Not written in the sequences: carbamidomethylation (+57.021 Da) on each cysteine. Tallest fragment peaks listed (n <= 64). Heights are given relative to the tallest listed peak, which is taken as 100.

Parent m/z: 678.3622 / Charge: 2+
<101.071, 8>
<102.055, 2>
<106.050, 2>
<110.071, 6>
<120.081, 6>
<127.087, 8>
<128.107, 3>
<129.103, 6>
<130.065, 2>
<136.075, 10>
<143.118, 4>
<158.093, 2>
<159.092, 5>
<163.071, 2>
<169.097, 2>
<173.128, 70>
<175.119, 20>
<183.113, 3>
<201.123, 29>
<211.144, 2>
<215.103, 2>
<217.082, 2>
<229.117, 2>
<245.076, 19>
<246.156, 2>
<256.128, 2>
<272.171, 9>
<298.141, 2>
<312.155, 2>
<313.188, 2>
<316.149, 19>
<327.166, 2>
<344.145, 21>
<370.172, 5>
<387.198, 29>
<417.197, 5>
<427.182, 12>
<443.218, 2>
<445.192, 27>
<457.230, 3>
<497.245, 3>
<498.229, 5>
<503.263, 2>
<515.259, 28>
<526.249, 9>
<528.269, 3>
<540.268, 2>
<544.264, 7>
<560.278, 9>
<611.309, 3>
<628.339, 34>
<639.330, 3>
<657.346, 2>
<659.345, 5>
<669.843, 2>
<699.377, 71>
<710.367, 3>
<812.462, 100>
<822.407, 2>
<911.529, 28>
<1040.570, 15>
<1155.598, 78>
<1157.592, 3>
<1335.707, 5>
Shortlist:
1. TVDEVIALQPDR (confidence 50%)
2. TVDEVLALQPDR (confidence 50%)
I/L variants: identical fragment masses.
Assigned peaks for the first candidate: immonium Q = 101.07 | immonium E = 102.06 | y1-NH3 = 158.09 | a2 = 173.13 | y1 = 175.12 | b2-H2O = 183.11 | b2 = 201.12 | internal-VD = 215.10 | internal-DE-CO = 217.08 | internal-EV = 229.12 | internal-DE = 245.08 | b3-H2O = 298.14 | internal-ALQ = 313.19 | b3 = 316.15 | internal-VDE = 344.15 | y3-NH3 = 370.17 | y3 = 387.20 | a4 = 417.20 | b4-H2O = 427.18 | b4 = 445.19 | internal-DEVI = 457.23 | y4-H2O = 497.25 | y4-NH3 = 498.23 | y4 = 515.26 | b5-H2O = 526.25 | b5 = 544.26 | y5-NH3 = 611.31 | y5 = 628.34 | b6-H2O = 639.33 | b6 = 657.35 | precursor-NH3²⁺ = 669.84 | y6 = 699.38 | b7-H2O = 710.37 | y7 = 812.46 | y8 = 911.53 | y9 = 1040.57 | y10 = 1155.60

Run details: Sample source (organism): Pseudomonas aeruginosa BWHPSA046. Protease: trypsin. Source instrument: Q Exactive Plus. The peak lists were processed by MaxQuant, which moves fragments of known charge to their 1+ m/z.